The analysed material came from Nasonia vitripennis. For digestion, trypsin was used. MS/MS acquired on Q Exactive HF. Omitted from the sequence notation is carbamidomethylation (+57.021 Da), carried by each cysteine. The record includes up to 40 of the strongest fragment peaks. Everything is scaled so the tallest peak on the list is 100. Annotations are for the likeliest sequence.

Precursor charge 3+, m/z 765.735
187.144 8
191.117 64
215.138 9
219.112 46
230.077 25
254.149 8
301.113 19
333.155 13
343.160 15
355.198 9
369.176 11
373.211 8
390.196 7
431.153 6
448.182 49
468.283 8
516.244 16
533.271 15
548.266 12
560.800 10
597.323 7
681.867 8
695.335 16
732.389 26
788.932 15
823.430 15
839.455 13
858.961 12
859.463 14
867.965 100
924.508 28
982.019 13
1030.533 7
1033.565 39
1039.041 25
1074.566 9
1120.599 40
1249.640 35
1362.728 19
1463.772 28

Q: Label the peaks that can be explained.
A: 187.144 internal TI-CO, 191.117 a2, 215.138 internal TI, 219.112 b2, 230.077 internal ND, 301.113 internal AND, 333.155 b3, 343.160 internal NDI, 390.196 y3, 431.153 b4-NH3, 448.182 b4, 548.266 y5, 560.800 y10²⁺, 681.867 y12²⁺, 695.335 y6, 732.389 y13²⁺, 788.932 y14²⁺, 823.430 y7, 839.455 y15²⁺, 858.961 y16-H2O²⁺, 859.463 y16-H2O²⁺ M+1, 867.965 y16²⁺, 924.508 y17²⁺, 982.019 y18²⁺, 1030.533 y19-NH3²⁺, 1033.565 y9, 1039.041 y19²⁺, 1074.566 y20²⁺, 1120.599 y10, 1249.640 y11, 1362.728 y12, 1463.772 y13

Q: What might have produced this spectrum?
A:
- FANDIGTITLESPIKFSANEK (confidence 99%)

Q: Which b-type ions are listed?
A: b2, b3 and b4.